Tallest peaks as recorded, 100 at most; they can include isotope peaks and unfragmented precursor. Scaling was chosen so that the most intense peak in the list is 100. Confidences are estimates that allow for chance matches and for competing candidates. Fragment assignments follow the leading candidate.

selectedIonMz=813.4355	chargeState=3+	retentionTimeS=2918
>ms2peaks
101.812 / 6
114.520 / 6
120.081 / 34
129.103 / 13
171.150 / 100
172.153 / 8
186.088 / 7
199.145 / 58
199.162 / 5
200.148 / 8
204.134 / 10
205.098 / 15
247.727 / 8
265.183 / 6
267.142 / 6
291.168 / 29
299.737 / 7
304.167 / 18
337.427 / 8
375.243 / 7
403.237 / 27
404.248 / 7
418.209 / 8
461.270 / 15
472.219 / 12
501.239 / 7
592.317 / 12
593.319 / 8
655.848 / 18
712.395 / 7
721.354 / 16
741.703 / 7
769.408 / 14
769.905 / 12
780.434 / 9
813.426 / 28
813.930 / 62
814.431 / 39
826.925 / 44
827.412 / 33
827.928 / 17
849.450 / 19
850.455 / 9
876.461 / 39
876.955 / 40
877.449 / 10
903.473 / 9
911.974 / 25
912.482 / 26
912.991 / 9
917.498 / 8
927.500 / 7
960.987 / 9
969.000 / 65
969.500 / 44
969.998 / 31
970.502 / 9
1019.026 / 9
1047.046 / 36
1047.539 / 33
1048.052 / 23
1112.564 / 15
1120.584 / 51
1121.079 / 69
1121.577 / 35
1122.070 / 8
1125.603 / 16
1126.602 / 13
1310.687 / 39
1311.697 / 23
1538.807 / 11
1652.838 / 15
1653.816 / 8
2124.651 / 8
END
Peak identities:
| m/z | ion |
|---|---|
| 120.08 | imm(F) |
| 129.10 | y_1-H2O |
| 171.15 | a_2 |
| 172.15 | a_2 13C |
| 186.09 | internal NA |
| 199.15 | b_2 |
| 200.15 | b_2 13C |
| 204.13 | y_2 |
| 205.10 | internal FG |
| 291.17 | y_3 |
| 304.17 | internal VFG |
| 375.24 | a_4 |
| 403.24 | b_4 |
| 404.25 | y_4 |
| 418.21 | internal FGVN |
| 461.27 | y_5 |
| 592.32 | y_6 |
| 593.32 | y_6 13C |
| 655.85 | y_12²⁺ |
| 712.40 | y_13²⁺ |
| 721.35 | y_7 |
| 769.41 | y_14²⁺ |
| 769.91 | y_14²⁺ 13C |
| 826.93 | y_15²⁺ |
| 849.45 | y_8 |
| 850.46 | y_8 13C |
| 876.46 | y_16²⁺ |
| 876.96 | y_16²⁺ 13C |
| 903.47 | y_17-NH3²⁺ |
| 911.97 | y_17²⁺ |
| 912.48 | y_17²⁺ 13C |
| 912.99 | y_17²⁺ 13C2 |
| 969.00 | y_18²⁺ |
| 969.50 | y_18²⁺ 13C |
| 970.00 | y_18²⁺ 13C2 |
| 970.50 | y_18²⁺ 13C3 |
| 1047.05 | y_20²⁺ |
| 1047.54 | y_20²⁺ 13C |
| 1120.58 | y_21²⁺ |
| 1121.08 | y_21²⁺ 13C |
| 1121.58 | y_21²⁺ 13C2 |
| 1122.07 | y_21²⁺ 13C3 |
| 1125.60 | y_10 |
| 1126.60 | y_10 13C |
| 1310.69 | y_12 |
| 1311.70 | y_12 13C |
| 1652.84 | y_15 |
Possible peptides:
1. VVFGVNAVDNIGQYIKEMGISGK (0.99)
Precursor mass error: +7.0 ppm
Backbone bonds with an ion: 18 of 22
Precursor neutral mass: 2437.285 Da
Order not fixed by the main ion series: G12-Q13, Y14-I15, G22-K23

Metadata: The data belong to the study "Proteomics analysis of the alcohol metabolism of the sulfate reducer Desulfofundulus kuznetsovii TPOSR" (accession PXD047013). Source species: Desulfofundulus sp. TPOSR. The sample: strain: TPOSR (DSM 110707); genome: GCF_011393055.1; material: cells; treatment: lactate (20 mM) as electron donor; time: mid-exponential phase. The proteins underwent trypsin digestion. Note that the data were acquired on Orbitrap Exploris 480 with HCD fragmentation.